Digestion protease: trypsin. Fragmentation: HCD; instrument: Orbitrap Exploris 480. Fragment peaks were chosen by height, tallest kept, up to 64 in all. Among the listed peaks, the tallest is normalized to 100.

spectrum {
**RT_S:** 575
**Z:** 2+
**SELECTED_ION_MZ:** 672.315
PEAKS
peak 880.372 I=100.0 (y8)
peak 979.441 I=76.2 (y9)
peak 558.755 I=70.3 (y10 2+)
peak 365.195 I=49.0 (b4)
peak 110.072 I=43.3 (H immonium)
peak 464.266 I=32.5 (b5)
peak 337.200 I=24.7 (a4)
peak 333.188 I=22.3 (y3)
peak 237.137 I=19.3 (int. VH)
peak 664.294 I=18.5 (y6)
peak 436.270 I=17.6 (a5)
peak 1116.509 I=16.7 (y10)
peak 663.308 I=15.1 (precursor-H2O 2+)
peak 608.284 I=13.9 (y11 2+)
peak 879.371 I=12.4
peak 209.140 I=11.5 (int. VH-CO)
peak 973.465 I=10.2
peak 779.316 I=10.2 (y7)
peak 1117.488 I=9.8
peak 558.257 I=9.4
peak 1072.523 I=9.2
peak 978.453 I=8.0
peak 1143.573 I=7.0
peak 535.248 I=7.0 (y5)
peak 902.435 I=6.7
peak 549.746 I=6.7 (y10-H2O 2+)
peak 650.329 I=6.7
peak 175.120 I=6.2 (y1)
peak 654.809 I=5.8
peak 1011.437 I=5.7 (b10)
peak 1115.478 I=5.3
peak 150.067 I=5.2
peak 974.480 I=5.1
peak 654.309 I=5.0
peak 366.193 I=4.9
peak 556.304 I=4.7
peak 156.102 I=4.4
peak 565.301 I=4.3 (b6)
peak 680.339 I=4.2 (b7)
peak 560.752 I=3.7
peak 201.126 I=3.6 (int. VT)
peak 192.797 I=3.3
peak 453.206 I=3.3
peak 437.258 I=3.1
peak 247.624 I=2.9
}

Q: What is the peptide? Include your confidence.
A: GAVHVTDESN(+0.98)ASR (prob. 99%)

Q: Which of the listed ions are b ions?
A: b4, b5, b6, b7 and b10.

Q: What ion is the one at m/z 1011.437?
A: Identity of m/z 1011.437: b10 - the first 10 residues (GAVHVTDESN), charge 1+.

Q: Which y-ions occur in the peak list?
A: y1, y3, y5, y6, y7, y8, y9, y10 and y11.

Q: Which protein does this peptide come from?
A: Glycerol kinase (glpK, A0A4P6I2I3, Solidesulfovibrio carbinolicus), residues 175 to 187.